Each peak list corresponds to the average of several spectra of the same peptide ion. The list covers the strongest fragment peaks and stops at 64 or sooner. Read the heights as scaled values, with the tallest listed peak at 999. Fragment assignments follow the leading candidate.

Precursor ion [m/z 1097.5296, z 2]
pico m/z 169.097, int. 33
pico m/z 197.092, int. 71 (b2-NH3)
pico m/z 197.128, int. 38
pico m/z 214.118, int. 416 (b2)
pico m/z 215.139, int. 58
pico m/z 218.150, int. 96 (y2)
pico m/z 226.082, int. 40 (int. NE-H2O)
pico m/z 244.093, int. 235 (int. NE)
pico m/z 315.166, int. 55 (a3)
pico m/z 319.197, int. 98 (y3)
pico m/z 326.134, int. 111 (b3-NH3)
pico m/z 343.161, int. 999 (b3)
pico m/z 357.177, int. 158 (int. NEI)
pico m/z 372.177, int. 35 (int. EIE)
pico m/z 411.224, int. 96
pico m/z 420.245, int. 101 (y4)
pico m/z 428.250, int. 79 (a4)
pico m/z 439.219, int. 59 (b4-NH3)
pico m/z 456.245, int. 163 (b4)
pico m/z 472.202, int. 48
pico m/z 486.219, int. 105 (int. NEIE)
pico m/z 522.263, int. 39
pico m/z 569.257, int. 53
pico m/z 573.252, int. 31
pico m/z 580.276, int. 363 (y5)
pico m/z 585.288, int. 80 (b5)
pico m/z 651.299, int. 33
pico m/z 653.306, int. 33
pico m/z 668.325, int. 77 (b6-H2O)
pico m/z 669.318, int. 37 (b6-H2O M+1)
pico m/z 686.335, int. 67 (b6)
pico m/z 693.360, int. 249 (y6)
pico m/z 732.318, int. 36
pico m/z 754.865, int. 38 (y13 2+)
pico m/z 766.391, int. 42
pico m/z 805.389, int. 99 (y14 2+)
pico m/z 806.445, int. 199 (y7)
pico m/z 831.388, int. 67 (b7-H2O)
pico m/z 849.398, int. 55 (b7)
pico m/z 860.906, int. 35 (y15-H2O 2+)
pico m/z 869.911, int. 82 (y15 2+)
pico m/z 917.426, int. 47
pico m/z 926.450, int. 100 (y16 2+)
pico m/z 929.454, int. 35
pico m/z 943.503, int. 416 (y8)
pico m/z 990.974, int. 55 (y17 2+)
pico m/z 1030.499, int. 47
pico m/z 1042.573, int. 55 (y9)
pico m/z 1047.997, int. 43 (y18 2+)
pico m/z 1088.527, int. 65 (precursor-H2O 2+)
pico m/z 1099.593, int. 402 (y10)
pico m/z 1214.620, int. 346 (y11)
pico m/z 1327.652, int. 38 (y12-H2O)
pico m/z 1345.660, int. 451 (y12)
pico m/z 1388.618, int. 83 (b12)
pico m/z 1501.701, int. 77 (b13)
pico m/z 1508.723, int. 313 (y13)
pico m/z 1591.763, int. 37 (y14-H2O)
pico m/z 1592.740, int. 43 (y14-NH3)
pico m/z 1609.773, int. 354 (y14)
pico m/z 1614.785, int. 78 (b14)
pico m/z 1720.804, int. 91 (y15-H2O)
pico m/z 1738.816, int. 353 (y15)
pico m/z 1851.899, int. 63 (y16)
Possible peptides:
1. VNEIETYMDGVHLIC(+57.02)TTAK (0.99)
Molecular formula: C94H152N24O32S2
Protein's organism: Escherichia coli
Residues the ladder does not order: A18-K19

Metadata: Origin (species): Escherichia coli. How were the ions fragmented? By HCD.